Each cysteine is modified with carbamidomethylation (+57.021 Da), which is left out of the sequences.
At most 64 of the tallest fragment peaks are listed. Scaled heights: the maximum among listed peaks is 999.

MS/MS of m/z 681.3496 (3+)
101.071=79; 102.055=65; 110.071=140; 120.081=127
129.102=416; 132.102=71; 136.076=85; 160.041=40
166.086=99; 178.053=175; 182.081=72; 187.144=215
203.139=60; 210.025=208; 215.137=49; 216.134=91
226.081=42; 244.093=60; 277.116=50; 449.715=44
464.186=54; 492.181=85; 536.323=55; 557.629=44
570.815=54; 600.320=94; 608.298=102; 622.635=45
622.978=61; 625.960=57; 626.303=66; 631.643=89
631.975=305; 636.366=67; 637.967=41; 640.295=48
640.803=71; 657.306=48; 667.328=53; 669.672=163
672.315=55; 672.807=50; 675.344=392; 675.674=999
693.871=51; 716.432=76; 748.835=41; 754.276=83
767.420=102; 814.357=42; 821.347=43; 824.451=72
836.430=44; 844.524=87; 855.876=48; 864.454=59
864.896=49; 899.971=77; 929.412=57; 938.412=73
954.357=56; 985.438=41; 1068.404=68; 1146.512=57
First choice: QDAGHFDAENIKKKQEAL
How sure: secure
Not ruled out: none close
PTMs: none
Chemical formula: C88H140N26O30
Theoretical neutral mass: 2041.0229 Da
Bonds covered: 10 of 17
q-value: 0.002
From protein: Spectrin alpha chain, non-erythrocytic 1 (SPTAN1, Q13813)
Taxon: Homo sapiens
Peak assignments: 101.071: a1, 102.055: immonium E, 110.071: immonium H, 120.081: immonium F, 132.102: y1, 203.139: y2, 226.081: b2-H2O, 244.093: b2, 492.181: b5-NH3, 536.323: y9^2, 600.320: y16^3, 636.366: y11^2, 675.344: precursor-H2O^3, 675.674: precursor-NH3^3, 693.871: y12^2, 716.432: y6, 754.276: b7-NH3, 767.420: y13^2, 844.524: y7, 864.454: y15^2, 899.971: y16^2, 954.357: b9-NH3, 1068.404: b10-NH3

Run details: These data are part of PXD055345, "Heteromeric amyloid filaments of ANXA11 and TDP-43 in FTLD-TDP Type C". The sample material stems from Homo sapiens. Sample details: material: prefrontal cortex, sarkosyl-insoluble filament extract; clinical group: FTLD-TDP type C; extract: sarkosyl-insoluble, chymotrypsin digest; fraction: 2. For digestion, chymotrypsin was used. Instrument and fragmentation method: Q Exactive Plus, HCD.